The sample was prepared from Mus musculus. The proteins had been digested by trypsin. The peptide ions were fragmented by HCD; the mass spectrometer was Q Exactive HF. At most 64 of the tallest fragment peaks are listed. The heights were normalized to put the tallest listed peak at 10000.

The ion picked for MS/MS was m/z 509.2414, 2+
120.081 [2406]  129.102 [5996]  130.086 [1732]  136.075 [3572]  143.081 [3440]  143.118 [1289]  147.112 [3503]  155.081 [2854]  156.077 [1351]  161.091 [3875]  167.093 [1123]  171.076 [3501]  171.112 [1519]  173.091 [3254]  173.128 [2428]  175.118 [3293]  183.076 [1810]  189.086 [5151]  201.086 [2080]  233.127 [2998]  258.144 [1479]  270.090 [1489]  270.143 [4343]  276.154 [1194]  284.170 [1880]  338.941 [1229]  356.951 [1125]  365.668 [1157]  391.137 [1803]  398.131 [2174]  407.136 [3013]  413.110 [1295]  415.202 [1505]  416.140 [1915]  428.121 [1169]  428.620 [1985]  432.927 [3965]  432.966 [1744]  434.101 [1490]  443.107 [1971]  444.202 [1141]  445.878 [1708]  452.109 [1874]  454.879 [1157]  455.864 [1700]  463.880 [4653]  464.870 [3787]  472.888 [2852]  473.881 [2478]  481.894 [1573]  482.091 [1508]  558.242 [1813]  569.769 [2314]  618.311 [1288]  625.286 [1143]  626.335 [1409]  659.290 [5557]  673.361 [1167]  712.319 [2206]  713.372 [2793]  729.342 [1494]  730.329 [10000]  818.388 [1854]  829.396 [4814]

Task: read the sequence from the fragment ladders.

Neutral precursor mass: 1016.468 Da, from m/z 509.2414 at charge 2+.

The y-ion series, read from the C-terminus, with a start of 19.018 (water plus a proton):
y1 147.112: +128.094 = K
y2 284.170: +137.058 = H
y3 444.202: +160.032 = C(+57.02)
y4 558.242: +114.040 = N
y5 659.290: +101.048 = T
y6 730.329: +71.039 = A
y7 829.396: +99.067 = V
How far from the last y ion to MH+? 188.08 = a mass that would fit G + M, or S + T

These singly charged ions give only part of the sequence: {188.08}VATNC(cam)HK.

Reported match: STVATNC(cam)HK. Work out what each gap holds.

188.08 Da is ST, whose residues add up to 188.080.
The whole peptide comes to 1016.471 Da, against 1016.468 measured.

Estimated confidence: 99%
Labelled peaks: 129.102: y1-H2O, 130.086: y1-NH3, 147.112: y1, 161.091: a2, 171.076: b2-H2O, 189.086: b2, 270.143: b3-H2O, 284.170: y2, 365.668: y6 2+, 415.202: y7 2+, 444.202: y3, 558.242: y4, 659.290: y5, 712.319: y6-H2O, 730.329: y6, 829.396: y7